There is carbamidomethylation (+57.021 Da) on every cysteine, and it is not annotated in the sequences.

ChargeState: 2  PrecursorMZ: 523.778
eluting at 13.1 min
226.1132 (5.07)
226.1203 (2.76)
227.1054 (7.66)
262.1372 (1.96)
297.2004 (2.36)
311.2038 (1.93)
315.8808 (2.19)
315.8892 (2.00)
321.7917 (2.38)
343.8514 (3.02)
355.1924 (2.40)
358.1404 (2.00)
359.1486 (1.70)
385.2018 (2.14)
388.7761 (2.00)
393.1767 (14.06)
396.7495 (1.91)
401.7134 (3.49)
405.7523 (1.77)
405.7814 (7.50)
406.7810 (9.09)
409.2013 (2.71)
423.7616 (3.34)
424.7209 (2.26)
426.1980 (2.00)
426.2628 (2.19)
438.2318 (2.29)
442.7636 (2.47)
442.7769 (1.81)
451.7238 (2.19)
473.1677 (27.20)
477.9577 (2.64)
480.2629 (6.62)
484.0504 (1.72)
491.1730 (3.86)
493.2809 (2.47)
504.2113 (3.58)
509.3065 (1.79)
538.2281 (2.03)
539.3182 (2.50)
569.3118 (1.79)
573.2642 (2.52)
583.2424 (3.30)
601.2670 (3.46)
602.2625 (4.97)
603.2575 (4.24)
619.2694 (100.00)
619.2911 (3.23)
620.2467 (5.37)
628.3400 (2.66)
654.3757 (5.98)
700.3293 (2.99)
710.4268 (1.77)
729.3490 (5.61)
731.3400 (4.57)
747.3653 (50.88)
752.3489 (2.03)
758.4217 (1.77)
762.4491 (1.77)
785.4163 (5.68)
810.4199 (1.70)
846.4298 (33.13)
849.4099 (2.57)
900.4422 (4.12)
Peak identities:
- y5, 619.2694
- y6, 747.3653
- y7, 846.4298
- int PEMD, 473.1677
- y3, 393.1767
- y8++, 480.2629
- b6, 654.3757
- b7, 785.4163
- y6-H2O, 729.3490
- b8, 900.4422
- y4-H2O, 504.2113
- int KPE, 355.1924
- int PEM, 358.1404
- y2, 262.1372
Proposed peptide: SLVKPEMDK [99%]
PTMs: none | Formula: C45H79N11O15S | Monoisotopic mass: 1045.5478 Da | Explained intensity: 64% | Backbone bonds with an ion: 7 of 8 | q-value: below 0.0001 | Source protein: Nuclear autoantigenic sperm protein (NASP, Q2T9P4) | Position in protein: 164-172 | Taxon: Bos taurus | Stretches of unproven order: P5-E6

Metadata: Sampled organism(s): Bos taurus. Sample details: strain: Holstein (donor dams); material: pooled embryos; setting: developed in vivo; time: blastocyst. The proteins had been digested by trypsin. Which instrument? timsTOF Pro.